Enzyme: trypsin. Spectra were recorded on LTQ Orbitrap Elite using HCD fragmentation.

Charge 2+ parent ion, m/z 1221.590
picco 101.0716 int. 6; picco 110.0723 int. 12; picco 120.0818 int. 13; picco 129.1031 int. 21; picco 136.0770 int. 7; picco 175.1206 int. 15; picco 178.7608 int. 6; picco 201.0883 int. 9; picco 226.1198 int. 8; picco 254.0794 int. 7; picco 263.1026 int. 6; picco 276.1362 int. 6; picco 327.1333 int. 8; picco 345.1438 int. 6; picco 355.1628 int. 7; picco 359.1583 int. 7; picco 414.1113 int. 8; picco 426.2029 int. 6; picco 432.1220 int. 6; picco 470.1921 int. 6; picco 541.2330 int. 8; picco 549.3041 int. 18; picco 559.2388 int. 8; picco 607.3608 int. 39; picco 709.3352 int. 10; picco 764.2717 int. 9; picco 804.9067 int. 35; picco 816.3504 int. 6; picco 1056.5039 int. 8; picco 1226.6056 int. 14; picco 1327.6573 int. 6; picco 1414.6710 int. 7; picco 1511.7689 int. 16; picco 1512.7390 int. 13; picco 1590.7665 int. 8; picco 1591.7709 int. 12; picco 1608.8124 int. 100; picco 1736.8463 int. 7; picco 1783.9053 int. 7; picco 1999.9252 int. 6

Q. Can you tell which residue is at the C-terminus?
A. R, arginine.

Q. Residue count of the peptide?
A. Its length is 23 residues.

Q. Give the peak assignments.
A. y1 +R 175.1206 | y5 607.3608 | y9 1056.5039 | y11 +GL 1226.6056 | y12 +T 1327.6573 | y13 +S 1414.6710 | y14 +P 1511.7689 | y15 +P 1608.8124 | y15 2+ 804.9067 | y16 +Q 1736.8463 | b2 +AE 201.0883 | b4 +GS 345.1438 | b6 +VD 559.2388 | y15-H2O 1590.7665 | y15-NH3 1591.7709 | b4-H2O 327.1333 | b5-H2O 426.2029 | b6-H2O 541.2330 | b8-H2O 816.3504 | internal QP 226.1198 | internal DF 263.1026 | internal FQ 276.1362 | internal GSVD 359.1583 | immonium Q 101.0716 | immonium F 120.0818 | immonium Y 136.0770

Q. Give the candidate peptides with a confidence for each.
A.
1) AEGSVDFQPPSTGLGNYDGVYIR (0.99)

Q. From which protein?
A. Transketolase 1 (TKT1, O94039), residues 388 to 410 (not unique: other genes encoding it, 1).